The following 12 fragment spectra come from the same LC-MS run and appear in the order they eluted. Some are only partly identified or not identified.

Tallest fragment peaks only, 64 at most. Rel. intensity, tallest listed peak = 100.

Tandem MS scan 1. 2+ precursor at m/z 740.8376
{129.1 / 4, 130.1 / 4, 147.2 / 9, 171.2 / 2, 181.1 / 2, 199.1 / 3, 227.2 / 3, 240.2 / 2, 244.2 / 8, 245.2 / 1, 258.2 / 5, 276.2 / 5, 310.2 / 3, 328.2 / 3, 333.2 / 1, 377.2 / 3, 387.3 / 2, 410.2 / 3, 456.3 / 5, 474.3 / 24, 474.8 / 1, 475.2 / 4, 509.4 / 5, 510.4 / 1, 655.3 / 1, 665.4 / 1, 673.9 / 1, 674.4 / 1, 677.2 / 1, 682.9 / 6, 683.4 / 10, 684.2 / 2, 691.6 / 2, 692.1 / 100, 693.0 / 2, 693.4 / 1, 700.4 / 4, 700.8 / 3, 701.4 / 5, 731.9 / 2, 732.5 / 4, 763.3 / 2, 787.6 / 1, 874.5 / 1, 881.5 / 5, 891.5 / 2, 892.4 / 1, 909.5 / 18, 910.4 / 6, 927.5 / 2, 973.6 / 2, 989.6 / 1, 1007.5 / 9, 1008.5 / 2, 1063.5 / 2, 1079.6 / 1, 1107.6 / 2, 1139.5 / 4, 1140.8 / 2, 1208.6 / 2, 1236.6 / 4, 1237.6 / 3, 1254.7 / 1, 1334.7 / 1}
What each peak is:
  147.2 y1 +K
  276.2 y2 +E
  377.2 y3 +T
  474.3 y4 +P
  700.4 y6 +PE
  244.2 b2 +RS
  1007.5 b9
  258.2 y2-H2O
  456.3 y4-H2O
  1139.5 y11-H3PO4
  227.2 b2-NH3
  410.2 b4-H3PO4
  509.4 b5-H3PO4
  909.5 b9-H3PO4
  1107.6 b11-H3PO4
  1236.6 b12-H3PO4
  683.4 b7-H3PO4 or y6-NH3
  692.1 p-H3PO4++
  731.9 p-H2O++
  510.4 b5-H3PO4 isotope
  910.4 b9-H3PO4 isotope
  1008.5 b9 isotope
Proposed peptide: RSPS(ph)VSSPEPTEK
Estimated confidence: highly likely
Modified residues: phosphorylation on S4
Share of listed intensity explained: 72%
Source protein: Serine/arginine repetitive matrix protein 2 (Srrm2, Q8BTI8)

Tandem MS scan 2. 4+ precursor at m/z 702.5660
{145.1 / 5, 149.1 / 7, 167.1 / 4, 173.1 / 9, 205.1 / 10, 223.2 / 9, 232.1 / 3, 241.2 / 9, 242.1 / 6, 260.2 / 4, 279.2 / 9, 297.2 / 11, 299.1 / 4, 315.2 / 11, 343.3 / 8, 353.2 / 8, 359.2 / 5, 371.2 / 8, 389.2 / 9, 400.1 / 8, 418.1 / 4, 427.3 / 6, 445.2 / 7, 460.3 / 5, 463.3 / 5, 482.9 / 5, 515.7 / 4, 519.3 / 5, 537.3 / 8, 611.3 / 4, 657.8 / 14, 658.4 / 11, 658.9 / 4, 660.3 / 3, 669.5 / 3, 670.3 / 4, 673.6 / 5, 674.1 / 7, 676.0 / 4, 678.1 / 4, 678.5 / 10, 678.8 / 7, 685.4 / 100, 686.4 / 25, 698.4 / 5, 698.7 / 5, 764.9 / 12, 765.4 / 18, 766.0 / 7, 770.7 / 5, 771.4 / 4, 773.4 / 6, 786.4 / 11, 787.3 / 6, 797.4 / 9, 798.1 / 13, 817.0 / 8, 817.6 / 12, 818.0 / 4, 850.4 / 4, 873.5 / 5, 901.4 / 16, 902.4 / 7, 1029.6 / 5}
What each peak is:
  359.2 y3 +PSR
  460.3 y4 +T
  685.4 y6 +PQ
  786.4 y7 +T
  901.4 y8 +D
  1029.6 y9 +K
  773.4 y15++
  797.4 y22+++
  173.1 b2 +DG
  260.2 b3 +S
  418.1 b5 +GT
  660.3 b13++
  299.1 b4-H2O
  400.1 b5-H2O
  482.9 b10-H3PO4++
  611.3 b13-H3PO4++
  145.1 a2
  232.1 a3
  678.5 p-H3PO4++++
  686.4 y6 isotope
  787.3 y7 isotope
  902.4 y8 isotope
Proposed peptide: DGSGTPS(ph)RHSLSGSSPGMKDTPQTPSR
Estimated confidence: less likely
Competing matches: DGSGTPSRHS(ph)LSGSSPGMKDTPQTPSR - less likely; DGSGT(ph)PSRHSLSGSSPGMKDTPQTPSR - less likely
Source protein: Serine/arginine repetitive matrix protein 2 (Srrm2, Q8BTI8)

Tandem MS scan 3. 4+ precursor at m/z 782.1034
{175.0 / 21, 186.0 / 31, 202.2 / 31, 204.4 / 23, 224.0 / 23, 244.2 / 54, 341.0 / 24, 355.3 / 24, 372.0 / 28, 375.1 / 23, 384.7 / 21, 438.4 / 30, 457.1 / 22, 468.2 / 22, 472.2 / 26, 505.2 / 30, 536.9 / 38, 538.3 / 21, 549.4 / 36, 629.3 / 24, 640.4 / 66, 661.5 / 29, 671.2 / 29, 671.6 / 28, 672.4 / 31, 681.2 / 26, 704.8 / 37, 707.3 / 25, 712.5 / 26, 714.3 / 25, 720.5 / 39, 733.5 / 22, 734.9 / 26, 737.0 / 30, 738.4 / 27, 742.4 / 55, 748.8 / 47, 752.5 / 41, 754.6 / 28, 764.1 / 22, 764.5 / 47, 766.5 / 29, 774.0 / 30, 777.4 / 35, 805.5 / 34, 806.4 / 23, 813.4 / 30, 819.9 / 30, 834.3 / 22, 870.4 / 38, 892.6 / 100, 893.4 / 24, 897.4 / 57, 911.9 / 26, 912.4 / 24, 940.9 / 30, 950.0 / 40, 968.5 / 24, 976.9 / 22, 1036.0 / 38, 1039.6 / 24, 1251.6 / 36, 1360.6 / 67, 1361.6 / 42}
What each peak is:
  805.5 y8
  892.6 y9 +S
  1039.6 y10 +F
  764.1 y14++
  950.0 y18++
  671.2 b6
  742.4 b7 +A
  372.0 b7++
  813.4 b8 +A
  870.4 b9 +G
  968.5 b10-NH3
  175.0 a2
  375.1 y3 or y7++
  806.4 y8 isotope
  893.4 y9 isotope
Proposed peptide: DSRPSQAAGDNQGDEAKEQ(deam)TFSGGTSQDIK
Estimated confidence: about even
Competing matches: DSRPSQAAGDN(deam)QGDEAKEQTFSGGTSQDIK - less likely; DSRPSQAAGDNQGDEAKEQTFSGGTSQ(deam)DIK - less likely

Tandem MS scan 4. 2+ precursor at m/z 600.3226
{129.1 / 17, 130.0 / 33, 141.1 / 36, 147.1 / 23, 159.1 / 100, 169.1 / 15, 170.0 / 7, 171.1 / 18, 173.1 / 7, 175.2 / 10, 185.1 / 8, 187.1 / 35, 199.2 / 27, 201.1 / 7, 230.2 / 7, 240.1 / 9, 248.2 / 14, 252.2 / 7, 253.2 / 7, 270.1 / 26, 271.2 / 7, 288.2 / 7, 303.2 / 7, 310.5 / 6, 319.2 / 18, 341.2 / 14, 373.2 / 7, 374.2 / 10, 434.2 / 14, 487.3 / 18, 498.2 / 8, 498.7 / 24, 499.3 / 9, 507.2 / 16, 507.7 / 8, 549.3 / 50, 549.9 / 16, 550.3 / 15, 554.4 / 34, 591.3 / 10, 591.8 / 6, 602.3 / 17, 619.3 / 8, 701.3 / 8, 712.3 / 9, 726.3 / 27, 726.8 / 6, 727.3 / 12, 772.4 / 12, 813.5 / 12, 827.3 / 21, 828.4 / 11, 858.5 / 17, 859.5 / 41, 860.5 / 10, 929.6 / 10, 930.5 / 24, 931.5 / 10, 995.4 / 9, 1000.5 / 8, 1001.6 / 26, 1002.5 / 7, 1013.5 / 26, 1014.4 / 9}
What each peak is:
  175.2 y1 +R
  303.2 y3 +GA
  374.2 y4 +A
  487.3 y5 +L
  602.3 y6 +N(deam)
  701.3 y7 +V
  772.4 y8 +A
  859.5 y9 +S
  930.5 y10 +A
  1001.6 y11 +A
  549.9 y12++ +P
  199.2 b2 +TP
  270.1 b3 +A
  341.2 b4 +A
  499.3 b6 +SA
  252.2 b3-H2O
  253.2 b3-NH3
  171.1 a2
  591.3 p-H2O++
  860.5 y9 isotope
  931.5 y10 isotope
  1002.5 y11 isotope
Proposed peptide: TPAASAVN(deam)LAGAR
Estimated confidence: almost certain
Modified residues: deamidation on N8
Share of listed intensity explained: 32%
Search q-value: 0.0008
Source protein: Serine/arginine repetitive matrix protein 2 (Srrm2, Q8BTI8)

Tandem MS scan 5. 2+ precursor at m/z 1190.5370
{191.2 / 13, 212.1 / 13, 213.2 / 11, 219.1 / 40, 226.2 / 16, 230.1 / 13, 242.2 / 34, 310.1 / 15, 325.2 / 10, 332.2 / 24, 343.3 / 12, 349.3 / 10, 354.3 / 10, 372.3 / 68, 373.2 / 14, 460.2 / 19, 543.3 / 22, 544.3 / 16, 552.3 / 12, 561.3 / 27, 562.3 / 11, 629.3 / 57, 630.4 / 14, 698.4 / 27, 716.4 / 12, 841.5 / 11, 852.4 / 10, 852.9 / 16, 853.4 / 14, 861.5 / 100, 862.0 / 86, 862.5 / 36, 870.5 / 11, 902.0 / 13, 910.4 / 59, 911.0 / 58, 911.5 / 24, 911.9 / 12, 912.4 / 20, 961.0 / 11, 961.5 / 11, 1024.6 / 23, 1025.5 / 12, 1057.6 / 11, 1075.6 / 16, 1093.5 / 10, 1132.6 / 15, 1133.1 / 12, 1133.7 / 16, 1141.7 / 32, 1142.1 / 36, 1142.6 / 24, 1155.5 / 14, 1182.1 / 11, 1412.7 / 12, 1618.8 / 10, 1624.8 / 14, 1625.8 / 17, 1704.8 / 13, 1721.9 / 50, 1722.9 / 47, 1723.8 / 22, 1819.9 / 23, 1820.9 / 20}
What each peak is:
  372.3 y3 +PQK
  629.3 y5 +PC(cam)
  1155.5 y10
  1625.8 y14
  862.0 y15++ +P
  1819.9 y16 +P
  910.4 y16++
  961.0 y17++ +T
  219.1 b2 +SM
  332.2 b3 +L
  460.2 b4 +Q
  561.3 b5 +T
  870.5 b8 +PPD
  354.3 y3-H2O
  698.4 y6-H3PO4
  1057.6 y10-H3PO4
  1412.7 y13-H3PO4
  1624.8 y15-H3PO4
  1704.8 y15-H2O
  852.9 y15-H2O++
  1721.9 y16-H3PO4
  861.5 y16-H3PO4++
  543.3 b5-H2O
  852.4 b8-H2O
  853.4 b8-NH3
  191.2 a2
  1141.7 p-H3PO4++
  373.2 y3 isotope
  562.3 b5 isotope
  1820.9 y16 isotope
Proposed peptide: SMLQTPPDQNLSGSKS(ph)PC(cam)PQK
Estimated confidence: about even
Competing matches: SMLQTPPDQNLSGS(ph)KSPC(cam)PQK - about even; SMLQTPPDQNLS(ph)GSKSPC(cam)PQK - less likely
Source protein: Serine/arginine repetitive matrix protein 2 (Srrm2, Q8BTI8)

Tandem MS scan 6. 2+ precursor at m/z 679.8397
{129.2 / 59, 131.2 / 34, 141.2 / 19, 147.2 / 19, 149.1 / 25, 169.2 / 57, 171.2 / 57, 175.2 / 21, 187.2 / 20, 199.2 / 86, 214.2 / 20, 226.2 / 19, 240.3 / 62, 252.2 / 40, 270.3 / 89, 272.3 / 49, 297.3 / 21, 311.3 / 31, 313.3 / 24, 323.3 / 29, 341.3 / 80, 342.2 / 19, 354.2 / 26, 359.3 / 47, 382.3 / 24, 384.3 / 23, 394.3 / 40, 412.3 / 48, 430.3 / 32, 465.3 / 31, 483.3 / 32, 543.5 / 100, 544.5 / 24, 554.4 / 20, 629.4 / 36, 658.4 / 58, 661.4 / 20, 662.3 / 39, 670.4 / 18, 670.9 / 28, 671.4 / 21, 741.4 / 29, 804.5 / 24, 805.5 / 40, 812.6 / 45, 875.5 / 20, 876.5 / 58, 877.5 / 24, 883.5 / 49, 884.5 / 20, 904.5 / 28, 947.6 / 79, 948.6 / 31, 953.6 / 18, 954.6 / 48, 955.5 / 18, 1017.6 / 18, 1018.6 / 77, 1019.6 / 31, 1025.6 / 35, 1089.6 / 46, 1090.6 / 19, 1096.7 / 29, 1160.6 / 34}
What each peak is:
  175.2 y1 +R
  272.3 y2 +P
  359.3 y3 +S
  430.3 y4 +A
  543.5 y5 +L
  658.4 y6 +N(deam)
  805.5 y7 +M(ox)
  876.5 y8 +A
  947.6 y9 +A
  1018.6 y10 +A
  1089.6 y11 +A
  1160.6 y12 +A
  629.4 y13++ +P
  199.2 b2 +TP
  270.3 b3 +A
  341.3 b4 +A
  412.3 b5 +A
  483.3 b6 +A
  554.4 b7 +A
  252.2 b3-H2O
  323.3 b4-H2O
  394.3 b5-H2O
  465.3 b6-H2O
  171.2 a2
  313.3 a4
  384.3 a5
  670.9 p-H2O++
  544.5 y5 isotope
  877.5 y8 isotope
  948.6 y9 isotope
  1019.6 y10 isotope
  1090.6 y11 isotope
Proposed peptide: TPAAAAAM(ox)N(deam)LASPR
Estimated confidence: almost certain
Modified residues: oxidation on M8 and deamidation on N9
Share of listed intensity explained: 61%
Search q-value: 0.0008
Source protein: Serine/arginine repetitive matrix protein 2 (Srrm2, Q8BTI8)

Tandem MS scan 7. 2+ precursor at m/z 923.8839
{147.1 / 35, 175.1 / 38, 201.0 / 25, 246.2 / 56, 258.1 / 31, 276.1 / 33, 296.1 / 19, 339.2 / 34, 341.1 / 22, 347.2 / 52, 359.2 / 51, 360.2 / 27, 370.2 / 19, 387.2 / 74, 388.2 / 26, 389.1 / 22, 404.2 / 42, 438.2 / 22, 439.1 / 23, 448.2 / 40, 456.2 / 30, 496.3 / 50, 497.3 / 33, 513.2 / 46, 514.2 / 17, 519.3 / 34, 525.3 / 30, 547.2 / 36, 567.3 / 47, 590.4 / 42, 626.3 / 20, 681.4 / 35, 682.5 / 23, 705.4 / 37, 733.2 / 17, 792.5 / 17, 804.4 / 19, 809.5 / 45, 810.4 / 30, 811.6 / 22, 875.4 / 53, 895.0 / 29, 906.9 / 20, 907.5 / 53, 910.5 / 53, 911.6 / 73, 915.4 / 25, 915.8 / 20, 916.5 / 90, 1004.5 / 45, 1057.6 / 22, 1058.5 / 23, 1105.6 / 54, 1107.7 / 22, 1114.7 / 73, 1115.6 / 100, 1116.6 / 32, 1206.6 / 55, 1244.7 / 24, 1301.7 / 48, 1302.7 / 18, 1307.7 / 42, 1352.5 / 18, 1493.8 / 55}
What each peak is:
  175.1 y1 +R
  246.2 y2 +A
  359.2 y3 +L
  496.3 y4 +H
  567.3 y5 +A
  681.4 y6 +N
  809.5 y7 +Q
  910.5 y8 +T
  456.2 y8++
  1057.6 y9 +F
  1114.7 y10 +G
  258.1 b2 +C(cam)N(-nh3)
  387.2 b3 +E
  547.2 b4 +C(cam)
  733.2 b6 +GE
  792.5 y7-NH3 or b14-H2O++
  915.8 p-NH3++
  388.2 b3 isotope
  810.4 y7 isotope
Proposed peptide: C(cam)N(-nh3)EC(cam)GEGFTQNAHLAR
Estimated confidence: more likely than not

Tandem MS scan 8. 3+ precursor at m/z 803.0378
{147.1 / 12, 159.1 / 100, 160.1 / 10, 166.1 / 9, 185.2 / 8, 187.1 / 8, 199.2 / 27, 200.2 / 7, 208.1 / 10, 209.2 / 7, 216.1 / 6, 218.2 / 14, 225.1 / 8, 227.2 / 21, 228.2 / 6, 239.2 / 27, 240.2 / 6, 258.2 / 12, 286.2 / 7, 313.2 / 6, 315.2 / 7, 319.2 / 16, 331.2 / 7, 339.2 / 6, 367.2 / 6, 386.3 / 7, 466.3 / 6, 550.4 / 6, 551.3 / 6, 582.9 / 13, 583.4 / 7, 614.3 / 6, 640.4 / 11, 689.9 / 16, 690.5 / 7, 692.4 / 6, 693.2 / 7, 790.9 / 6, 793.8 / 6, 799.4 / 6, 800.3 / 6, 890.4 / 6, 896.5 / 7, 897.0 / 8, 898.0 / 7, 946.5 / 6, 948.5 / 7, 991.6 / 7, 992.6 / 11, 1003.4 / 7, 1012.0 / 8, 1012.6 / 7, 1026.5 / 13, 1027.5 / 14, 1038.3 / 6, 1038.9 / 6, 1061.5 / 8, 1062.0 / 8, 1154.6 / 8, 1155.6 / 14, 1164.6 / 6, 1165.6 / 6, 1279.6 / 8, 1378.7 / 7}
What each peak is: none
Proposed peptide: no confident match

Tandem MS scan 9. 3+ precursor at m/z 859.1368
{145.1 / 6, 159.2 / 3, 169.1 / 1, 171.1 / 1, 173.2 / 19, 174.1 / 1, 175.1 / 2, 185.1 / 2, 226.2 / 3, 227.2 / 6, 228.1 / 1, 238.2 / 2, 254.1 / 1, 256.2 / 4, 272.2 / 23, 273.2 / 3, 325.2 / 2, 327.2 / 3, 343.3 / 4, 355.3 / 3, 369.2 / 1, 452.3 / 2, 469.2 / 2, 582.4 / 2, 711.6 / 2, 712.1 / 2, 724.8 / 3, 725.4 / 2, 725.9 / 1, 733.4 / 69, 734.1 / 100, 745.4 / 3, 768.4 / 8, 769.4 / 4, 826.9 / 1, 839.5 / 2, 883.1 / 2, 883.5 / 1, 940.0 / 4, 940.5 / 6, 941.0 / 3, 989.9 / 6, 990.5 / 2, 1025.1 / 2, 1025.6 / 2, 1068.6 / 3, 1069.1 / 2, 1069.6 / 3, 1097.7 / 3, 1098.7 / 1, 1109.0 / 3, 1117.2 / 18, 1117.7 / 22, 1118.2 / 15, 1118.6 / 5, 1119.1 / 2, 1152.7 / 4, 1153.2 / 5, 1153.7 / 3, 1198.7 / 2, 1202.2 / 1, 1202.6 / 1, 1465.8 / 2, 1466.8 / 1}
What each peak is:
  1097.7 y12
  1198.7 y13 +T
  1465.8 y15 +PR(me)
  733.4 y15++
  940.0 y19++
  989.9 y20++ +V
  1068.6 y22++ +SA
  1117.2 y23++ +P
  745.4 y23+++
  1152.7 y24++ +A
  173.2 b2 +TA
  272.2 b3 +V
  343.3 b4 +A
  145.1 a2
  1098.7 y12 isotope
  1466.8 y15 isotope
Proposed peptide: TAVAPSAVNLADPR(me)TPAASAVNLAGAR
Estimated confidence: highly likely
Modified residues: methylation on R14
Share of listed intensity explained: 40%
Source protein: Serine/arginine repetitive matrix protein 2 (Srrm2, Q8BTI8)

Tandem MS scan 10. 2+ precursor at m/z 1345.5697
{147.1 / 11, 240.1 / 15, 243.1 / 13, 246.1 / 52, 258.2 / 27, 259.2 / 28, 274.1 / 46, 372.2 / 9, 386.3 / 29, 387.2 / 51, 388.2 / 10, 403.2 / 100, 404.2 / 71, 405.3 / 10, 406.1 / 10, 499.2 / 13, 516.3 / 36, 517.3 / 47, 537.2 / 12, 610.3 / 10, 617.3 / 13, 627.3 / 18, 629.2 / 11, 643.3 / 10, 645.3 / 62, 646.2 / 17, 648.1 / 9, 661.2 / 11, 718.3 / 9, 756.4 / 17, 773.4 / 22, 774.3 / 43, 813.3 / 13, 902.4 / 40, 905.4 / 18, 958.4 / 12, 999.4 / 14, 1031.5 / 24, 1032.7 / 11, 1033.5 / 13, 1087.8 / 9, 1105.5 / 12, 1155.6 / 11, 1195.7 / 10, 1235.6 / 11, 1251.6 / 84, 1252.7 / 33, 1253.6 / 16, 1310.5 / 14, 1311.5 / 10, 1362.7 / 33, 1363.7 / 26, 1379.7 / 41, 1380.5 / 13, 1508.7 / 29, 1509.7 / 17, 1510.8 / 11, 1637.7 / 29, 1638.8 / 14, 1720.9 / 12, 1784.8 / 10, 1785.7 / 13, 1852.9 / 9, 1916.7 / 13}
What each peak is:
  147.1 y1 +K
  517.3 y4 +IQE
  773.4 y6 +QQ
  902.4 y7 +E
  1031.5 y8 +E
  1251.6 y10 +GY
  1379.7 y11 +Q
  1508.7 y12 +E
  1637.7 y13 +E
  1784.8 y14 +M(ox)
  958.4 y15++ +M
  1087.8 y17++ +EE
  274.1 b2 +C(cam)L
  403.2 b3 +E
  516.3 b4 +L
  774.3 b6 +EE
  905.4 b7 +M
  1310.5 b10 +M(ox)EE
  1916.7 b15
  258.2 y2-H2O
  259.2 y2-NH3
  386.3 y3-H2O
  387.2 y3-NH3
  627.3 b5-H2O
  246.1 a2
  617.3 a5
  499.2 y4-H2O or b4-NH3
  645.3 y5 or b5
  756.4 y6-NH3 or b6-H2O
  388.2 y3-NH3 isotope
  1032.7 y8 isotope
  1252.7 y10 isotope
  1311.5 b10 isotope
  1380.5 y11 isotope
  1509.7 y12 isotope
  1638.8 y13 isotope
  1785.7 y14 isotope
Proposed peptide: C(cam)LELEEMM(ox)EEQGYEEQQIQEK as its M+1 isotope
Estimated confidence: highly likely
Modified residues: carbamidomethylation on C1 and oxidation on M8
Share of listed intensity explained: 72%
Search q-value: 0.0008
Source protein: Serine/arginine repetitive matrix protein 2 (Srrm2, Q8BTI8)

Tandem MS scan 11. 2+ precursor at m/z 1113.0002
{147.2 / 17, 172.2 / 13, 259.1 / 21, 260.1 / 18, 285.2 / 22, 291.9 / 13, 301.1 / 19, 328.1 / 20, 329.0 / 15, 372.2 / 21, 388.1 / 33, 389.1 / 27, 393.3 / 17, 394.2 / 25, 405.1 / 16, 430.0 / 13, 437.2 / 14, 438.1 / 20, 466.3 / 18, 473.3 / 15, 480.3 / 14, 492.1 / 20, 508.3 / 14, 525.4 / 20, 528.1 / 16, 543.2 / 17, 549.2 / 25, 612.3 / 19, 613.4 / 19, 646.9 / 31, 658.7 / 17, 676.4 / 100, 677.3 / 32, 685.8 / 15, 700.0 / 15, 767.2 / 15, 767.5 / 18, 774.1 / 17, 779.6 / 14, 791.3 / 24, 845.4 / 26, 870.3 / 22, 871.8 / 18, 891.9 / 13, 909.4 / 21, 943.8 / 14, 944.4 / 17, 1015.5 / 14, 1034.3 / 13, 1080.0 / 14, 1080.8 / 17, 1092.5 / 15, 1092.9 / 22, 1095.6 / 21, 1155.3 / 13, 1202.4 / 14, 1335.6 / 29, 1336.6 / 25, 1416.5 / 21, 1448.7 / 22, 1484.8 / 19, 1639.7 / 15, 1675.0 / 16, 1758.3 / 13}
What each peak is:
  147.2 y1 +K
  393.3 y3 +DM
  492.1 y4 +V
  676.4 y6 +PS
  791.3 y7 +D
  1092.5 y10 +TEA
  1335.6 y12 +N(deam)Q
  1448.7 y13 +L
  259.1 b2 +EE
  372.2 b3 +L
  543.2 b5 +NG
  845.4 y8-NH3
  612.3 b6-H2O
  613.4 b6-NH3
  677.3 y6 isotope
  1336.6 y12 isotope
Proposed peptide: EELNGSFLN(deam)QTEADPSVDMK
Estimated confidence: more likely than not
Competing matches: EELNGSFLNQ(deam)TEADPSVDMK - less likely
Source protein: Serine/arginine repetitive matrix protein 2 (Srrm2, Q8BTI8)

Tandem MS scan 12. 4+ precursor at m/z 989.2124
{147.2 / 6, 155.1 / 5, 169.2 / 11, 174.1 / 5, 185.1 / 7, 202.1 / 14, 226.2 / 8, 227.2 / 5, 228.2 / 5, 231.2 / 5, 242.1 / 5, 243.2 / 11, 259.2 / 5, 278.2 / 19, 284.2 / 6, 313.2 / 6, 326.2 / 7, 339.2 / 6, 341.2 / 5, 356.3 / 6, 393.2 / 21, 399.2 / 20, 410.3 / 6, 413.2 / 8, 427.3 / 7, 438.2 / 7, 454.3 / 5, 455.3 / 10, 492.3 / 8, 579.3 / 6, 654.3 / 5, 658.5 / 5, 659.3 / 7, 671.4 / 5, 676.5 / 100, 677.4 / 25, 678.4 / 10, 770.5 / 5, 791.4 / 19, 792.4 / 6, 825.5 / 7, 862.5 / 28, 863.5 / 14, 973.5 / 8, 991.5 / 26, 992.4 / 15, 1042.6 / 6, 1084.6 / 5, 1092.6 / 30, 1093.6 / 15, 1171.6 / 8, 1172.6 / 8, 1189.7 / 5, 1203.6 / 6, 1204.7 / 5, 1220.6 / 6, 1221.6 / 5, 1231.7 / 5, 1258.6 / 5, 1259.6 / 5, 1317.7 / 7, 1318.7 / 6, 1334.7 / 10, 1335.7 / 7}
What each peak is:
  147.2 y1 +K
  278.2 y2 +M
  393.2 y3 +D
  492.3 y4 +V
  579.3 y5 +S
  676.5 y6 +P
  791.4 y7 +D
  862.5 y8 +A
  991.5 y9 +E
  1092.6 y10 +T
  1220.6 y11 +Q
  1334.7 y12 +N
  202.1 b2 +NS
  259.2 b3 +G
  356.3 b4 +P
  455.3 b5 +V
  671.4 b7 +SE
  770.5 b8 +V
  1042.6 b11 +NTG
  1189.7 b12 +F
  658.5 y6-H2O
  973.5 y9-H2O
  1203.6 y11-NH3
  1317.7 y12-NH3
  185.1 b2-NH3
  242.1 b3-NH3
  438.2 b5-NH3
  654.3 b7-NH3
  1172.6 b12-NH3
  1258.6 b13-H2O
  1259.6 b13-NH3
  174.1 a2
  231.2 a3
  427.3 a5
  677.4 y6 isotope
  792.4 y7 isotope
  863.5 y8 isotope
  992.4 y9 isotope
  1093.6 y10 isotope
  1204.7 y11-NH3 isotope
  1221.6 y11 isotope
  1318.7 y12-NH3 isotope
  1335.7 y12 isotope
Proposed peptide: NSGPVSEVNTGFSPEVKEELN(deam)GSFLNQTEADPSVDMK
Estimated confidence: more likely than not
Competing matches: NSGPVSEVNTGFSPEVKEELNGSFLN(deam)QTEADPSVDMK - less likely

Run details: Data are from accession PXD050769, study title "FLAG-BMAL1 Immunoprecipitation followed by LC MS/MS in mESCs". Species sampled: Mus musculus. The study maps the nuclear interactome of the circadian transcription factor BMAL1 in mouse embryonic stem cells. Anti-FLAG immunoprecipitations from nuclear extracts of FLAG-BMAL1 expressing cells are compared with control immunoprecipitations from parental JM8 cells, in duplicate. Conditions of this sample: strain: embryonic stem cells; material: nuclear extract; genotype: FLAG-BMAL1 expressing; treatment: anti-FLAG immunoprecipitation; extract: anti-FLAG pull-down, on-bead tryptic digest. The digestion used trypsin. Setup: LTQ Orbitrap, HCD. Fragments were measured at unit resolution, so match them within 0.5 m/z.